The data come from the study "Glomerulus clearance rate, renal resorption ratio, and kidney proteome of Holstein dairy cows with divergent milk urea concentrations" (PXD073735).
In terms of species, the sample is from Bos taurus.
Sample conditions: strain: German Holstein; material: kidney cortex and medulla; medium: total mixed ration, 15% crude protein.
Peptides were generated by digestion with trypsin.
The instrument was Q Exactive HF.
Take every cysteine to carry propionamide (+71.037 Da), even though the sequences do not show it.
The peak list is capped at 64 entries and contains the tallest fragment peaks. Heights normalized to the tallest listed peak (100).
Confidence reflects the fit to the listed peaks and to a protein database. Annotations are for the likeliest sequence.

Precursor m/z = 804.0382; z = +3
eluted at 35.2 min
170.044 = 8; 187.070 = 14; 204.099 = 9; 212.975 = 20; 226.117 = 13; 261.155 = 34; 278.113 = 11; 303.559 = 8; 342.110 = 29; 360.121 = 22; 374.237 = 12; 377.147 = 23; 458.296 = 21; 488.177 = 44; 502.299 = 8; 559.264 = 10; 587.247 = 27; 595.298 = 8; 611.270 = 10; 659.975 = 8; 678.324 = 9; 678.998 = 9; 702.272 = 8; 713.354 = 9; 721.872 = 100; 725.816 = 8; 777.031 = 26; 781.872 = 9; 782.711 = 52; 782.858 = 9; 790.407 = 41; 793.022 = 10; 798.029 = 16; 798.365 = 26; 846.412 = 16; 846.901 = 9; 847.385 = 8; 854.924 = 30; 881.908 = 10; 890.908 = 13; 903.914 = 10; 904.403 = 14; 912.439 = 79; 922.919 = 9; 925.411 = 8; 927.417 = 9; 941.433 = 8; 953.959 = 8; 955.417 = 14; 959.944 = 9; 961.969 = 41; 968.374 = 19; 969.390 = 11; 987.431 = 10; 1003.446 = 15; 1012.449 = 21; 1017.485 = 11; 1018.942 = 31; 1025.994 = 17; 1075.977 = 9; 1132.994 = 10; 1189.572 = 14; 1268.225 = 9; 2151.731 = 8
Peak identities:
261.155: y(2) +NK
374.237: y(3) +L
502.299: y(4) +Q
1189.572: y(10)
595.298: y(10)^2
721.872: y(12)^2 +PR
790.407: y(13)^2 +H
854.924: y(14)^2 +E
912.439: y(15)^2 +D
961.969: y(16)^2 +V
1025.994: y(17)^2 +Q
360.121: b(3) +(pyro)-QTM(ox)
488.177: b(4) +Q
587.247: b(5) +V
702.272: b(6) +D
968.374: b(8) +EH
611.270: b(10)^2 +PR
1018.942: b(17)^2
846.412: y(7)-17
713.354: y(12)-17^2
903.914: y(15)-17^2
1017.485: y(17)-17^2
342.110: b(3)-18
782.711: parent-64^3
798.029: parent-18^3
798.365: parent-17^3
226.117: int. PQ
377.147: int. TM(ox)Q
Top hit: (pyro)-QTM(ox)QVDEHPRPQTTMEQLNK
How sure: high
PTMs: cyclisation to pyroglutamate on the N-terminus and oxidation on M3 | Molecular formula: C99H160N30O36S2 | Theoretical neutral mass: 2409.1053 Da | Precursor error: -5.2 ppm | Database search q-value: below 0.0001 | Protein: 3-ketoacyl-CoA thiolase, mitochondrial (ACAA2, Q3T0R7) | Order taken from the database: Q1-M3, P9-R10, P11-E16, N19-K20